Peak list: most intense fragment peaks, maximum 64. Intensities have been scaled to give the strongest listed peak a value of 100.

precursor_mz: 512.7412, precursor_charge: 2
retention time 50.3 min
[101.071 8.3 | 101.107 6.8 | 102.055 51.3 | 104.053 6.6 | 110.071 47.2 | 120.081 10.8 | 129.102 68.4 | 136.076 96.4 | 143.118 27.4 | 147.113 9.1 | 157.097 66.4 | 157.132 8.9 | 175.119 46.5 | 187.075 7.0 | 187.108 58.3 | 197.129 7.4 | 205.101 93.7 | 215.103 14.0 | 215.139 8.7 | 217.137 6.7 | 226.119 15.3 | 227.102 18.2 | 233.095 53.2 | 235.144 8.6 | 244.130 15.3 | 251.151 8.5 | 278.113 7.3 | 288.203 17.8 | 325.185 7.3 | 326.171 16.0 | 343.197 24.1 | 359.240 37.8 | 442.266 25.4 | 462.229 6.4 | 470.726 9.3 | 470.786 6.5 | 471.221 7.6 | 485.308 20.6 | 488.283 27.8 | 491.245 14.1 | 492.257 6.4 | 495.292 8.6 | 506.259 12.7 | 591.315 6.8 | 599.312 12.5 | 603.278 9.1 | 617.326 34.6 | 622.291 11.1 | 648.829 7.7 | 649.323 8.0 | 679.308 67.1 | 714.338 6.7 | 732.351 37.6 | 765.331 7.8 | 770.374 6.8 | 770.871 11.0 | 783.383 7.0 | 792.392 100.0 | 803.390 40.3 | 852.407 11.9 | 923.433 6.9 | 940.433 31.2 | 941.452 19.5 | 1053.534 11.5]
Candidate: TMLGMSQEK (confidence 99%)
Mass error: -4.9 ppm
Bond coverage: 6 of 8
Neutral mass: 1023.468 Da
Order not shown by the fragments: S6-E8
Ion assignments:
m/z 792.39: y7
m/z 205.10: a2
m/z 129.10: y1-18
m/z 679.31: y6
m/z 233.10: b2
m/z 102.06: imm. E
m/z 491.25: y4
m/z 622.29: y5
m/z 147.11: y1
m/z 101.07: imm. Q
m/z 923.43: y8
m/z 101.11: imm. K
m/z 104.05: imm. M
Probably mixed in: KDVYNEDKLHADEEALR [z=4] - y1 175.12, b2 244.13, y2 288.20, b3 343.20, y3 359.24, y4 488.28, b4 506.26, y5 617.33, y6 732.35, y7 803.39, y9 1053.53

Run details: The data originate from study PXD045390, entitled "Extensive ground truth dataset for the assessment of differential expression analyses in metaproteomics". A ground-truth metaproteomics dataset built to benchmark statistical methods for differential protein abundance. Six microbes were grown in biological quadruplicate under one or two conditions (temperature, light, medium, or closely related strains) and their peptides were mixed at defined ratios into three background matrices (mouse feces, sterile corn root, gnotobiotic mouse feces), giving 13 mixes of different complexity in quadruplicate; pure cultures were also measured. The digesting enzyme was trypsin. The peptide ions were fragmented by HCD; the mass spectrometer was Orbitrap Exploris 480.